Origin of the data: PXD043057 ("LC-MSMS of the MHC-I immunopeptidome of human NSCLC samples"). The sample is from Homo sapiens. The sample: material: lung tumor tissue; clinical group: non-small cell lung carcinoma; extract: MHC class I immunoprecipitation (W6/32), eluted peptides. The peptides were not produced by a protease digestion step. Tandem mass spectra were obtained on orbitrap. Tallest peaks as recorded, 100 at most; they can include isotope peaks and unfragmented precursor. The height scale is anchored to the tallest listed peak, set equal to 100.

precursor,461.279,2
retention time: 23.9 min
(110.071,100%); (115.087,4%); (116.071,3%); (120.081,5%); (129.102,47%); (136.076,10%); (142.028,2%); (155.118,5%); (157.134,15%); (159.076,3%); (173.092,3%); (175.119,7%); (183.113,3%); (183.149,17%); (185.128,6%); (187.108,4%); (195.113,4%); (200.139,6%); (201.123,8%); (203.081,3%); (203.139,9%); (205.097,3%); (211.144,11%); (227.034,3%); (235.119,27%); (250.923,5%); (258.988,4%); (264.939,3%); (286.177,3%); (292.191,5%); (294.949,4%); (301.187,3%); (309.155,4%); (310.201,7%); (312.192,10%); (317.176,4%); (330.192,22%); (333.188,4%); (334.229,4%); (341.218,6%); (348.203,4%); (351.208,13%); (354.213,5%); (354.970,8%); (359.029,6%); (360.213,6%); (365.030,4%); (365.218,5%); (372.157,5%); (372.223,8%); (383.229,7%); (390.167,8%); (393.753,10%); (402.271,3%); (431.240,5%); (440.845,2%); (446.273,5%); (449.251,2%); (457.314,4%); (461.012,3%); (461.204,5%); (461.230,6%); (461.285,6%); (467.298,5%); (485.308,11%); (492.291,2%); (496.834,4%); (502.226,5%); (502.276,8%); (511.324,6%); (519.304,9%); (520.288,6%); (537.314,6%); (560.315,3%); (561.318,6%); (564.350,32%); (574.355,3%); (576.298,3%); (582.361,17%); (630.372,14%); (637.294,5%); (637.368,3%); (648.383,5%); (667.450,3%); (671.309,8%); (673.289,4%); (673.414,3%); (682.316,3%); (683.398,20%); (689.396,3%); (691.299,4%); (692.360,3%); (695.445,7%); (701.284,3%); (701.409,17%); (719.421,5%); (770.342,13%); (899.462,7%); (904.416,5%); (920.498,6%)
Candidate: HPITAKAIA (prob. 0.99)
PTMs: none; Formula: C42H72N12O11; Theoretical neutral mass: 920.5444 Da; Matched intensity: 40%; Residues the ladder does not order: H1-P2, I8-A9
Identified fragments:
immonium H 110.071
y2-H2O 185.128
y2 203.139
b2 235.119
int(ITA) 286.177
int(TAK) 301.187
int(PIT) 312.192
b3-H2O 330.192
b3 348.203
b7-H2O^2 351.208
b7^2 360.213
int(TAKA) 372.223
int(PITA) 383.229
y4 402.271
b4-H2O 431.240
b4 449.251
a5 492.291
b5-H2O 502.276
int(PITAK) 511.324
b5 520.288
y6 574.355
int(PITAKA) 582.361
b6-H2O 630.372
b6 648.383
b7-H2O 701.409
b7 719.421